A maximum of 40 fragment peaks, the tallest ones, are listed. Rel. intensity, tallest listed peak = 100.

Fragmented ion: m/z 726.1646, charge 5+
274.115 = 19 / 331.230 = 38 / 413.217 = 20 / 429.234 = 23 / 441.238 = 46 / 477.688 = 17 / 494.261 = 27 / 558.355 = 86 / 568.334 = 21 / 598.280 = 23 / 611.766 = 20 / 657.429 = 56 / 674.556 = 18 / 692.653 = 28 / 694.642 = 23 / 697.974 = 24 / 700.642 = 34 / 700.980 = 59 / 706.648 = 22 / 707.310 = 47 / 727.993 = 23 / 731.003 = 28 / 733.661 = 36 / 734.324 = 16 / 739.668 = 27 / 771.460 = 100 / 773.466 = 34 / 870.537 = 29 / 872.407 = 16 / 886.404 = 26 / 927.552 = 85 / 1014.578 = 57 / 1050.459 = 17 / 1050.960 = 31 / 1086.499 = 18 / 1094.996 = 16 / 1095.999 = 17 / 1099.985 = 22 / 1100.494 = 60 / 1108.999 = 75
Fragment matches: y3 331.230, y6 558.355, y7 657.429, y8 771.460, y9 870.537, y10 927.552, y11 1014.578, b5 494.261, b11 2+ 611.766, b16 2+ 886.404, b20 3+ 706.648, b21 2+ 1108.999, b21 3+ 739.668, b20-H2O 2+ 1050.459, b21-H2O 2+ 1099.985, int(WS) 274.115, b20-H2O 2+ M+1 1050.960
Possible peptides:
- LGVHSTSC(+57.02)HGWIIGEHGDSSVPLWSGVNVAGVALK | fairly high
Modifications: carbamidomethylation on C8 | Elemental formula: C161H248N46O48S | Theoretical neutral mass: 3625.8100 Da | Precursor mass error: -6.4 ppm | Matched intensity: 53% | Cleavages seen: 12 of 34

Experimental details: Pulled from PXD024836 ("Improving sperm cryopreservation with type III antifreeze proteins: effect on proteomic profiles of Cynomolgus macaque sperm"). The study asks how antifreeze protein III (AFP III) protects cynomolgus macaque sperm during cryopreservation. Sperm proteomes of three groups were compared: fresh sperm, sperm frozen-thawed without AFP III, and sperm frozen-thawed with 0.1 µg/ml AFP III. Conditions of this sample: organism: Macaca fascicularis; material: sperm. The digestion used trypsin. Instrument used: timsTOF Pro.